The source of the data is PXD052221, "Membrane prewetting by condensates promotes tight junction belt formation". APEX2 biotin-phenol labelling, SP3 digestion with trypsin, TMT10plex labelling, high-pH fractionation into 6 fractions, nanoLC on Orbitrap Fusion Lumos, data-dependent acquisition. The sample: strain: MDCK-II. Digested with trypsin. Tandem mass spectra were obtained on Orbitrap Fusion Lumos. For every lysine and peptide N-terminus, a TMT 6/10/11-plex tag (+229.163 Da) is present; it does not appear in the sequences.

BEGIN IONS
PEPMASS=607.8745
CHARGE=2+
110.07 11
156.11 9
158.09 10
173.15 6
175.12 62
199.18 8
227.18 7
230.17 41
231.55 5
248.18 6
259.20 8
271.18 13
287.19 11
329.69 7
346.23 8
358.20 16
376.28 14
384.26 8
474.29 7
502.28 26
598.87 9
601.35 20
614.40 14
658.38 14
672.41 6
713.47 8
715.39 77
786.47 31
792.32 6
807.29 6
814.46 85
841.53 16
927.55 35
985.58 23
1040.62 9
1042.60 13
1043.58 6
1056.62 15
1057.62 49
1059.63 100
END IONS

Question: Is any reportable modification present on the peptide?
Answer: Modifications to report: none.

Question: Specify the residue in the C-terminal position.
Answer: Arginine, written R.

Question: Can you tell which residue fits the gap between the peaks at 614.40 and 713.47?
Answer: Gap of 99.07 observed, consistent with residue mass 99.07 for valine (V).

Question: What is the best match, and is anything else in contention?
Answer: GSGAVGGVLLR (99%)

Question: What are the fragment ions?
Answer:
158.09: y1-NH3
175.12: y1
199.18: internal LL-CO
227.18: internal LL
230.17: intact tag
259.20: a1
271.18: y2-NH3
287.19: b1
346.23: a2
384.26: y3-NH3
474.29: a4
502.28: b4
598.87: parent-H2O 2+
601.35: b5
614.40: y6
658.38: b6
713.47: y7
715.39: b7
786.47: a8
814.46: b8
841.53: y9
927.55: b9

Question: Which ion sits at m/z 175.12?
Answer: The ion y1 accounts for m/z 175.12: the last residue (R), charge 1+.

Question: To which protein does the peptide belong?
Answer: Epiplakin (A0A8P0P639), residues 939 to 949; the same sequence is also encoded elsewhere (other genes: 2).

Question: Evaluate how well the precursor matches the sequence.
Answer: -0.1 ppm, based on a calculated m/z of 607.8746.

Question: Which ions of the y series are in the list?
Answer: y1, y6, y7 and y9.